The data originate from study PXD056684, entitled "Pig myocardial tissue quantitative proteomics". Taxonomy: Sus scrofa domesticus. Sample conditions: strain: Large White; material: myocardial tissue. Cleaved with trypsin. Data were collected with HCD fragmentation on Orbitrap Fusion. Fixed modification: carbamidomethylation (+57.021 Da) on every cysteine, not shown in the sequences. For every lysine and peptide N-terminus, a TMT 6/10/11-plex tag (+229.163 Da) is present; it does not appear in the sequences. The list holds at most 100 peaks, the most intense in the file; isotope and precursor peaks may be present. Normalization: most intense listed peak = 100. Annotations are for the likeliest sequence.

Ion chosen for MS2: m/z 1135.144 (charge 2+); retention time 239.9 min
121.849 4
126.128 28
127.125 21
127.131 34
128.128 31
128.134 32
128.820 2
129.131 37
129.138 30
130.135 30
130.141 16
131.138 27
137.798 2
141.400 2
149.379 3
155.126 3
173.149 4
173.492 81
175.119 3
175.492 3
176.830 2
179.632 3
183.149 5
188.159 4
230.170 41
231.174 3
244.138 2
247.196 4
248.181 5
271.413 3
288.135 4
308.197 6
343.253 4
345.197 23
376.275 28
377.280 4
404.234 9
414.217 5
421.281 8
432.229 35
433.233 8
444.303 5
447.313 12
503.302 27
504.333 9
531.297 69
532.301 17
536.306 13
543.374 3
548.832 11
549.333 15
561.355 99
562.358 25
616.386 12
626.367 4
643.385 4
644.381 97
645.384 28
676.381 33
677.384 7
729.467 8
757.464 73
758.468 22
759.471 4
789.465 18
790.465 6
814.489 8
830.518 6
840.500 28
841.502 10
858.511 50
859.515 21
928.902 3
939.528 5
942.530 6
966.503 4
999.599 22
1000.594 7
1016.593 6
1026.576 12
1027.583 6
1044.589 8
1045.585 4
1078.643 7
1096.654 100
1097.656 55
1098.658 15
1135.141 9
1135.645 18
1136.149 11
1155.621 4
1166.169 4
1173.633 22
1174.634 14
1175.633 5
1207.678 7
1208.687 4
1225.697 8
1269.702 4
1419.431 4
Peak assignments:
376.275,y_1
447.313,y_2
504.333,y_3
561.355,y_4
676.381,y_5
789.465,y_6
999.599,y_8
1096.654,y_9
548.832,y_9^2
1225.697,y_10
345.197,b_1
432.229,b_2
531.297,b_3
644.381,b_4
757.464,b_5
858.511,b_6
1044.589,b_7
1173.633,b_8
1078.643,y_9-H2O
1207.678,y_10-H2O
414.217,b_2-H2O
626.367,b_4-H2O
840.500,b_6-H2O
1026.576,b_7-H2O
1155.621,b_8-H2O
404.234,a_2
503.302,a_3
616.386,a_4
729.467,a_5
830.518,a_6
1016.593,a_7
1135.141,precursor^2
288.135,int. TW
308.197,int. PPI
421.281,int. PPII
536.306,int. PPIID
230.170,cleaved tag
126.128,reporter ion
127.125,reporter ion
127.131,reporter ion
128.128,reporter ion
128.134,reporter ion
129.131,reporter ion
129.138,reporter ion
130.135,reporter ion
130.141,reporter ion
131.138,reporter ion
231.174,cleaved tag 13C
377.280,y_1 13C
433.233,b_2 13C
532.301,b_3 13C
562.358,y_4 13C
645.384,b_4 13C
677.384,y_5 13C
758.468,b_5 13C
759.471,b_5 13C2
790.465,y_6 13C
841.502,b_6-H2O 13C
859.515,b_6 13C
1000.594,y_8 13C
1027.583,b_7-H2O 13C
1045.585,b_7 13C
1097.656,y_9 13C
1098.658,y_9 13C2
1135.645,precursor^2 13C
1136.149,precursor^2 13C2
1174.634,b_8 13C
1175.633,b_8 13C2
1208.687,y_10-H2O 13C
Candidate: DSVLLTWEPPIIDGGAK (99%)
Modified residues: only the fixed ones
Elemental formula: C99[13C]8H171N21[15N]2O30
Calculated mass: 2268.2771 Da
Explained intensity: 88%
Bond coverage: 15 of 16
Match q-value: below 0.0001
Order taken from the database: P10-I11